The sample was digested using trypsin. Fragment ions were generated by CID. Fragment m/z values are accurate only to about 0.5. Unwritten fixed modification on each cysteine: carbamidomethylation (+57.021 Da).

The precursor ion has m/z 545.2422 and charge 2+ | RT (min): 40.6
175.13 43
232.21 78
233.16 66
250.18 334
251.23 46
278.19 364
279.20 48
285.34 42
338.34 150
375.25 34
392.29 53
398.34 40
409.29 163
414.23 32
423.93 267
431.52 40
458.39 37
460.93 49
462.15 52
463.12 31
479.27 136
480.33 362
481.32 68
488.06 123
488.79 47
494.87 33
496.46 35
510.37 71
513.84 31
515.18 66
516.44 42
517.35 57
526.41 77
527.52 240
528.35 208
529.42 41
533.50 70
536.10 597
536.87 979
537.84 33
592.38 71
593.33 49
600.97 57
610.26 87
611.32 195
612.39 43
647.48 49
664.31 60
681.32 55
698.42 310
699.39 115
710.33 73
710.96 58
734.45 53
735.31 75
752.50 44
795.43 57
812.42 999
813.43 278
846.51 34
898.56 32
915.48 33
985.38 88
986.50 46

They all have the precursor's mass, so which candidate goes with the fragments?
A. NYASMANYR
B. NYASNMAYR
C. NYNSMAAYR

C, i.e. NYNSMAAYR.

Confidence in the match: 0.99
Annotation:
175.13 → y1
338.34 → y2
409.29 → y3
480.33 → y4
611.32 → y5
698.42 → y6
812.42 → y7
278.19 → b2
479.27 → b4
610.26 → b5
681.32 → b6
752.50 → b7
915.48 → b8
795.43 → y7-NH3
375.25 → b3-NH3
462.15 → b4-NH3
592.38 → b5-H2O
664.31 → b6-NH3
734.45 → b7-H2O
735.31 → b7-NH3
250.18 → a2
536.10 → precursor-H2O++
481.32 → y4 iso1
612.39 → y5 iso1
699.39 → y6 iso1
813.43 → y7 iso1